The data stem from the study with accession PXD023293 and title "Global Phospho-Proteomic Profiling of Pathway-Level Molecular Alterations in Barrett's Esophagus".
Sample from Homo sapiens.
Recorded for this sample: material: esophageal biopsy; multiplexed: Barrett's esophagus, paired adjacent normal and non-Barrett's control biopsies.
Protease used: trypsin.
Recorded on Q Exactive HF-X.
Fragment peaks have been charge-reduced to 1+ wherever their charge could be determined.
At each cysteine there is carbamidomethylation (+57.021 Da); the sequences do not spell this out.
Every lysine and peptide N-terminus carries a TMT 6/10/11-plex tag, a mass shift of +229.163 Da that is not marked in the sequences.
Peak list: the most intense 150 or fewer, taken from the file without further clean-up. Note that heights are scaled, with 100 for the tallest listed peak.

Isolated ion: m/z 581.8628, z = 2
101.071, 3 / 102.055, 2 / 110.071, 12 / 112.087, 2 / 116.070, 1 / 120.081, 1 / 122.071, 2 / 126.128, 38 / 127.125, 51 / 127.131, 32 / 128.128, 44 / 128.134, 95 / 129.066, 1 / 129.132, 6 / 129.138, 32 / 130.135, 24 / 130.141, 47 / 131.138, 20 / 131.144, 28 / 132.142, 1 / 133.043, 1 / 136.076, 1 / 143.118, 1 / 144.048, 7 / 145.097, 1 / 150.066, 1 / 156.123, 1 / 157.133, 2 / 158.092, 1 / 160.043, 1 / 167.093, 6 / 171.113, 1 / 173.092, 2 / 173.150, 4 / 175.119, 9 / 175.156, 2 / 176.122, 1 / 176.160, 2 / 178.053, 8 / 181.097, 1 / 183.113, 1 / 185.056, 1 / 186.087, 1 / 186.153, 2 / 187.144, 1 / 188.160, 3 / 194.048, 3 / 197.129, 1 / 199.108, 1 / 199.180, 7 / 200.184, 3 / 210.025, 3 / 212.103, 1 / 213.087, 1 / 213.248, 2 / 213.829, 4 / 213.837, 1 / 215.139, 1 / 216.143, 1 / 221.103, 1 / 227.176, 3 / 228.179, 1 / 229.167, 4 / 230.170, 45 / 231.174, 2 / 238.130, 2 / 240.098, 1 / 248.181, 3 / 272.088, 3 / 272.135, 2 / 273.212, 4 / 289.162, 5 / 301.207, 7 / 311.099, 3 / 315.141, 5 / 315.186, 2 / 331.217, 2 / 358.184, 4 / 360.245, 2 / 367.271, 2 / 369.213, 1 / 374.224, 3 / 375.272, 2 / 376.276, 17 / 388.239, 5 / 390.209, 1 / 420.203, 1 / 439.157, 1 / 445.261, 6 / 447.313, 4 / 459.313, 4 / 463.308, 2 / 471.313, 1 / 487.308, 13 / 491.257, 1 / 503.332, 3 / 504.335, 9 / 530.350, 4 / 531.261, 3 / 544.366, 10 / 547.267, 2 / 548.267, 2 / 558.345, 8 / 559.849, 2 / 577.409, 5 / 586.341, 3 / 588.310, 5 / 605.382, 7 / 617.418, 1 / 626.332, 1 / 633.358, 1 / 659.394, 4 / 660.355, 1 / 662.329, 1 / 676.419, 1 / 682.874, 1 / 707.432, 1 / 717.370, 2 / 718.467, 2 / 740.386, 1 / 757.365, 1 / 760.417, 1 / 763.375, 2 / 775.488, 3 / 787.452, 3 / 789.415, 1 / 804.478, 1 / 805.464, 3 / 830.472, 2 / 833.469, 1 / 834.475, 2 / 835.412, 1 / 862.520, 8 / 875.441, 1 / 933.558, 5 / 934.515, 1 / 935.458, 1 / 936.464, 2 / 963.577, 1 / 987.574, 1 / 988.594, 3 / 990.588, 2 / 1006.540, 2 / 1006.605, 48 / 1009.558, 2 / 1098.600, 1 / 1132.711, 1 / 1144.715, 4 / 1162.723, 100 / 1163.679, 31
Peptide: ASGLTQK
Confidence: 99%
Share of listed intensity explained: 66% | Backbone bonds with an ion: 6 of 6 | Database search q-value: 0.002 | Measured neutral mass: 1161.711 Da
Fragment ions:
1162.723 prec
128.134 reporter
127.125 reporter
130.141 reporter
230.170 whole tag
128.128 reporter
126.128 reporter
127.131 reporter
129.138 reporter
131.144 reporter
130.135 reporter
131.138 reporter
376.276 y1
487.308 y2-NH3
504.335 y2
862.520 y6
558.345 b4
301.207 b1
605.382 y3
129.132 reporter
445.261 b3
388.239 b2
659.394 b5
530.350 a4
273.212 a1
787.452 b6
775.488 y5
101.071 imm(Q)
718.467 y4
360.245 a2
231.174 whole tag 13C
132.142 reporter 13C